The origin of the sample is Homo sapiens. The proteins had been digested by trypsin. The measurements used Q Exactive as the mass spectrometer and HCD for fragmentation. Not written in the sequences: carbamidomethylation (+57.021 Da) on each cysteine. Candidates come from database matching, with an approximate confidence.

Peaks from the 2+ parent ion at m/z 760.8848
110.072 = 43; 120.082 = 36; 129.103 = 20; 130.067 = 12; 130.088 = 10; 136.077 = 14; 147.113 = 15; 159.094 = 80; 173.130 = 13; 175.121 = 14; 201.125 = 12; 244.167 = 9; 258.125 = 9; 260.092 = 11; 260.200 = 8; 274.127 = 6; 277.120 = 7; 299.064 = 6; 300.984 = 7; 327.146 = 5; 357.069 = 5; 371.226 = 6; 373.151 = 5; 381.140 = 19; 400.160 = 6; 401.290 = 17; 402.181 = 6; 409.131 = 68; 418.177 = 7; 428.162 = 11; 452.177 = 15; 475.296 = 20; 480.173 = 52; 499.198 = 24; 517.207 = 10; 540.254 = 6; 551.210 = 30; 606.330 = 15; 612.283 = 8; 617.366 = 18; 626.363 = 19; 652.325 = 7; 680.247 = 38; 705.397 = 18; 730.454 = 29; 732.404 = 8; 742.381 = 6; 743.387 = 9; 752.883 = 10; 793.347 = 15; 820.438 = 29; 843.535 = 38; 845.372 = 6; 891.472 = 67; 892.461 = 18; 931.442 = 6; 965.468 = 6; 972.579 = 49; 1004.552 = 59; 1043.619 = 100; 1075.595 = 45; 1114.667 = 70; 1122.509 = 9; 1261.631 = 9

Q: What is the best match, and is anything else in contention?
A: DGSWALADVMSQLK 0.99

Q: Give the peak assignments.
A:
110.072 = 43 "?"; 120.082 = 36 "?"; 129.103 = 20 "y1-H2O"; 130.067 = 12 "?"; 130.088 = 10 "y1-NH3"; 136.077 = 14 "?"; 147.113 = 15 "y1"; 159.094 = 80 "imm. W"; 173.130 = 13 "?"; 175.121 = 14 "?"; 201.125 = 12 "?"; 244.167 = 9 "?"; 258.125 = 9 "?"; 260.092 = 11 "b3"; 260.200 = 8 "y2"; 274.127 = 6 "?"; 277.120 = 7 "?"; 299.064 = 6 "?"; 300.984 = 7 "?"; 327.146 = 5 "?"; 357.069 = 5 "?"; 371.226 = 6 "y3-NH3"; 373.151 = 5 "?"; 381.140 = 19 "?"; 400.160 = 6 "?"; 401.290 = 17 "?"; 402.181 = 6 "int(GSWA)"; 409.131 = 68 "?"; 418.177 = 7 "?"; 428.162 = 11 "b4-H2O"; 452.177 = 15 "?"; 475.296 = 20 "y4"; 480.173 = 52 "?"; 499.198 = 24 "b5-H2O"; 517.207 = 10 "b5"; 540.254 = 6 "?"; 551.210 = 30 "?"; 606.330 = 15 "y5"; 612.283 = 8 "b6-H2O"; 617.366 = 18 "?"; 626.363 = 19 "?"; 652.325 = 7 "?"; 680.247 = 38 "?"; 705.397 = 18 "y6"; 730.454 = 29 "?"; 732.404 = 8 "?"; 742.381 = 6 "?"; 743.387 = 9 "?"; 752.883 = 10 "?"; 793.347 = 15 "?"; 820.438 = 29 "y7"; 843.535 = 38 "?"; 845.372 = 6 "?"; 891.472 = 67 "y8"; 892.461 = 18 "?"; 931.442 = 6 "?"; 965.468 = 6 "?"; 972.579 = 49 "?"; 1004.552 = 59 "y9"; 1043.619 = 100 "?"; 1075.595 = 45 "y10"; 1114.667 = 70 "?"; 1122.509 = 9 "?"; 1261.631 = 9 "?"

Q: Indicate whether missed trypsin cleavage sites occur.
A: Zero missed sites.

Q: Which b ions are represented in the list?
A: b3 and b5.